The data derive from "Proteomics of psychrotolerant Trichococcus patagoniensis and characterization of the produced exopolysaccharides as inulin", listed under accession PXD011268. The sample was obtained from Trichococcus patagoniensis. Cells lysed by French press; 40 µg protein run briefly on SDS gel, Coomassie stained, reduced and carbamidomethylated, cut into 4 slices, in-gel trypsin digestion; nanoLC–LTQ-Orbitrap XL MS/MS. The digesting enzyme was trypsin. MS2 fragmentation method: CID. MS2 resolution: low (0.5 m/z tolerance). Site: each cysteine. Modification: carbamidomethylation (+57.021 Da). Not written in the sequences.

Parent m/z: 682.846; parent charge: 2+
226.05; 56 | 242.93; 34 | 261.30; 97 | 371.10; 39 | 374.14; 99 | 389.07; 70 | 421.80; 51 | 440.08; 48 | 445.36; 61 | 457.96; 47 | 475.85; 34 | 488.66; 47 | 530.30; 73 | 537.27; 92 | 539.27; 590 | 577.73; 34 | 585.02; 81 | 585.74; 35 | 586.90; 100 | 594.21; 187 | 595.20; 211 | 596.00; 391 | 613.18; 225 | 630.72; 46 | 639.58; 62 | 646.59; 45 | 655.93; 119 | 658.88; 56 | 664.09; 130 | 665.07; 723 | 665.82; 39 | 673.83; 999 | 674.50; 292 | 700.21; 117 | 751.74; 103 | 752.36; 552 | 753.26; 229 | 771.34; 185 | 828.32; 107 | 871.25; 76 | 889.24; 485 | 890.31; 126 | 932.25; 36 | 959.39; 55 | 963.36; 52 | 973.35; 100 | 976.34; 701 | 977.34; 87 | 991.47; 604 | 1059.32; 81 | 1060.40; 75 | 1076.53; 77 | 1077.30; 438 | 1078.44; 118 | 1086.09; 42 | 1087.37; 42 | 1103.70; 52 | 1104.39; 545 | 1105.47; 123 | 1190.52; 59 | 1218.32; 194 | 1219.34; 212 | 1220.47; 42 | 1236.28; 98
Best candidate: SSITSHSAGYLNK (confidence 99%)
PTMs: none
Theoretical neutral mass: 1363.6732 Da
Backbone bonds with an ion: 11 of 12
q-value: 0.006
Protein: Formate acetyltransferase (C8U37_10827, A0A2T5IKY9)
Observed mass: 1363.677 Da
Peak labels: precursor-H2O^2 (673.83); y6 (665.07); y9 (976.34); b10 (991.47); y10^2 (539.27); y7 (752.36); b11 (1104.39); y8 (889.24); y10 (1077.30); y11^2 (596.00); b6 (613.18); b6-H2O (595.20); b12 (1218.32); y5 (594.21); b8 (771.34); y8 13C (890.31); b11 13C (1105.47); y10 13C (1078.44); b7 (700.21); b9 (828.32); b10-H2O (973.35); y11-H2O^2 (586.90); y3 (374.14); y4 (537.27); y9 13C (977.34); y10-H2O (1059.32); y8-H2O (871.25); b4 (389.07); y8^2 (445.36); y9-NH3 (959.39); a10 (963.36); b5-H2O (457.96); y9^2 (488.66); b4-H2O (371.10); y2-H2O (242.93)